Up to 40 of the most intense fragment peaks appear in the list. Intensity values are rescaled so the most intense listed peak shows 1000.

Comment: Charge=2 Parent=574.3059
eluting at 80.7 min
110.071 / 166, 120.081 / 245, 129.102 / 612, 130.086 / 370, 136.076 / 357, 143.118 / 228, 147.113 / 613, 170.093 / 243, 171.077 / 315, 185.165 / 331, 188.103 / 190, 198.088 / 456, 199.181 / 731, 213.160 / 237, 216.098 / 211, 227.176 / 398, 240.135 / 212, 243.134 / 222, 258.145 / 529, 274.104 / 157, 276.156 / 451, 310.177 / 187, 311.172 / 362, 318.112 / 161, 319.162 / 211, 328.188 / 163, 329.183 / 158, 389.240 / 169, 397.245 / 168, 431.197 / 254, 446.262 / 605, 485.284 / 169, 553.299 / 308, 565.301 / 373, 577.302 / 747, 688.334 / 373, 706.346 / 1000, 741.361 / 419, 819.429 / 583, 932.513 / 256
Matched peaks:
147.113 y1
276.156 y2
389.240 y3
446.262 y4
577.302 y5
706.346 y6
819.429 y7
932.513 y8
216.098 b2
329.183 b3
129.102 y1-H2O
130.086 y1-NH3
258.145 y2-H2O
688.334 y6-H2O
198.088 b2-H2O
311.172 b3-H2O
553.299 b5-H2O
741.361 b7-H2O
188.103 a2
565.301 p-H2O++
199.181 int LI-CO
227.176 int LI
243.134 int IE
318.112 int EMG
431.197 int IEMG
Top candidate: QSLIEMGLEK [almost certain]
Modified residues: none | Formula: C49H86N12O17S | Monoisotopic mass: 1146.5955 Da | Error: +1.6 ppm | Intensity explained: 76% | Bonds covered: 8 of 9 | Source protein: DUF4304 domain-containing protein (HMPREF0397_1691, D5REQ6) | Protein positions: 222-231 | Species: Fusobacterium nucleatum | Order taken from the database: Q1-S2

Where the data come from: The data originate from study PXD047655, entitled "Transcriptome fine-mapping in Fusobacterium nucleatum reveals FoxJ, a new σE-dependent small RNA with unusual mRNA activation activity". Source species: Fusobacterium nucleatum subsp. nucleatum ATCC 23726. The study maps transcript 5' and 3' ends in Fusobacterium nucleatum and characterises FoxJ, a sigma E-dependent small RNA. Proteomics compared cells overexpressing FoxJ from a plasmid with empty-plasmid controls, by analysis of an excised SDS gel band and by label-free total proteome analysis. Sample details: strain: ATCC 23726; material: cells; genome: NZ_CP028109.1. enzyme=trypsin. Measured on Orbitrap Fusion (HCD).